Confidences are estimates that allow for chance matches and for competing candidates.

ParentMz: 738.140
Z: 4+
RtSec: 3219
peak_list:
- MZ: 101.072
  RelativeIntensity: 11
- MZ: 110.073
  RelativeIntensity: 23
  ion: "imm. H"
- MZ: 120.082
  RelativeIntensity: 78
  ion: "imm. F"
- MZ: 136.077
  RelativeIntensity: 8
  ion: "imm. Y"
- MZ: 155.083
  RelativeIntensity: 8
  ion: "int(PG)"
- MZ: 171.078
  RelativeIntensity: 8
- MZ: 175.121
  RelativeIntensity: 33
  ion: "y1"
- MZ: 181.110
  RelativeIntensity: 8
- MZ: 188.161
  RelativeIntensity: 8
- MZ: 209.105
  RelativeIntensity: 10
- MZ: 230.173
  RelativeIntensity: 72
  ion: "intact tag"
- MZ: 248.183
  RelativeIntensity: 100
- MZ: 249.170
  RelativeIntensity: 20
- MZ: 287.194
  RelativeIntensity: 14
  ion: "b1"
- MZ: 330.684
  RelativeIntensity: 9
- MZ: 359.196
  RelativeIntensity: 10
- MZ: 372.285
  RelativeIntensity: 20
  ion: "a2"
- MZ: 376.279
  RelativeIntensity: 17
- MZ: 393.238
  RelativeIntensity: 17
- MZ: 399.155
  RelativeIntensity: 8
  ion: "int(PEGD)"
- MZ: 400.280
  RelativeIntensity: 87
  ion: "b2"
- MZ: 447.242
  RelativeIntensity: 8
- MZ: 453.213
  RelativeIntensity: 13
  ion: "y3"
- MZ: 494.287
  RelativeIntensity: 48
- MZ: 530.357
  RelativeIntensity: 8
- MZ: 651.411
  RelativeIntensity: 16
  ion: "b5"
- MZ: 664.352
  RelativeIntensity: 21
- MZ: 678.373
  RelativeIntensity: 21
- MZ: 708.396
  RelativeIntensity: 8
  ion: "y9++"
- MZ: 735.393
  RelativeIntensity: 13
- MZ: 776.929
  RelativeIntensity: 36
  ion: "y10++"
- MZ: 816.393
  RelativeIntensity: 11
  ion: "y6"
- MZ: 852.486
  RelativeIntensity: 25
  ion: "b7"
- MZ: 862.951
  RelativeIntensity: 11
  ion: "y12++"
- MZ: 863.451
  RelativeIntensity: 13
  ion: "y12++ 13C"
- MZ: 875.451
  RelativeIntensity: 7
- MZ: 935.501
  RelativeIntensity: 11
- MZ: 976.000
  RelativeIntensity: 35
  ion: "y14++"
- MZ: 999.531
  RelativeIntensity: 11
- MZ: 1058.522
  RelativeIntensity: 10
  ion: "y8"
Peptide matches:
#1 (+229.16)-GLPPGSNFPEGDHK(+229.16)IEYTVYDR - 0.99
Elemental formula: C128[13C]8H203N31[15N]2O40 | Monoisotopic mass: 2948.5074 Da | Explained intensity: 59% | Protein: Sushi-repeat-containing protein SRPX (Srpx, Q9R0M3) | Neutral mass: 2948.531 Da

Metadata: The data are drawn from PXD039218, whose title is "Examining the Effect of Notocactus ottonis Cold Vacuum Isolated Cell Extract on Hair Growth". Digestion: trypsin. Run on Q Exactive, fragmented with HCD.